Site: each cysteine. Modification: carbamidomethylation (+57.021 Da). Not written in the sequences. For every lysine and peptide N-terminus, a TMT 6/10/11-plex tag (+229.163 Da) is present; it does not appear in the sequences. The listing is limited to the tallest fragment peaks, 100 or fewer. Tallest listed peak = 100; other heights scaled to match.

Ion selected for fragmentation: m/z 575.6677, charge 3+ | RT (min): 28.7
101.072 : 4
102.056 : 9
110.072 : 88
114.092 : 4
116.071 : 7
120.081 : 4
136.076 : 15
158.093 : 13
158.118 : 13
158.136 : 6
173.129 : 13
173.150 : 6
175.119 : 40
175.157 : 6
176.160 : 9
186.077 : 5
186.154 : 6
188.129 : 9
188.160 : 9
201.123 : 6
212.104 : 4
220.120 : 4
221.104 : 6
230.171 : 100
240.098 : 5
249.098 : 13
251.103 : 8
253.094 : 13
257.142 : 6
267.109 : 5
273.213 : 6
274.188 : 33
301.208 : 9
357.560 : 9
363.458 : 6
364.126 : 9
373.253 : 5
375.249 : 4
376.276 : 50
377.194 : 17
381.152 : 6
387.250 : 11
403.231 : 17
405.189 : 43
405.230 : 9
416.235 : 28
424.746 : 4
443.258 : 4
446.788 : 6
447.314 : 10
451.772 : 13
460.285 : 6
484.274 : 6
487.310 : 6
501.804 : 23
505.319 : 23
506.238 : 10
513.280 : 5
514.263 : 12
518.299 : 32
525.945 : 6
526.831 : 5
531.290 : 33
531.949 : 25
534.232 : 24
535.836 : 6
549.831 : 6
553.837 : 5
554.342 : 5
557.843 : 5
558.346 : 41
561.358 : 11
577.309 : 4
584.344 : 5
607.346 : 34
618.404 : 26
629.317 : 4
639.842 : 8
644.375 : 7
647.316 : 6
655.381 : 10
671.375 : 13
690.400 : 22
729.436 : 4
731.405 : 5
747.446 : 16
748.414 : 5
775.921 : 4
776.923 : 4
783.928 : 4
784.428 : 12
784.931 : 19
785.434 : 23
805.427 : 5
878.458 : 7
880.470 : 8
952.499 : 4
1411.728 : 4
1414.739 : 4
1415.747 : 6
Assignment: ADKFDENAK (high)
Modified residues: only the fixed ones; Elemental formula: C68[13C]12H128N15[15N]3O23; Calculated mass: 1723.9713 Da; Precursor mass error: +5.8 ppm; Backbone bonds with an ion: 8 of 8; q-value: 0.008; From protein: Phosphoglycerate kinase 1 (Pgk1, P09411); Observed mass: 1723.981 Da
Labelled peaks: {"y1": 376.276, "y2": 447.314, "y3": 561.358, "y4": 690.400, "y5": 805.427, "y6": 952.499, "y7²⁺": 655.381, "b1": 301.208, "b2": 416.235, "b3²⁺": 387.250, "b5²⁺": 518.299, "b7²⁺": 639.842, "a1": 273.213, "imm. E": 102.056, "imm. F": 120.081, "intact tag": 230.171}

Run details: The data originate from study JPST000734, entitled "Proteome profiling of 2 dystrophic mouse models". The sample under study is from Mus musculus. The protein sample was treated with trypsin for digestion. MS instrument: Q Exactive | fragmentation: HCD.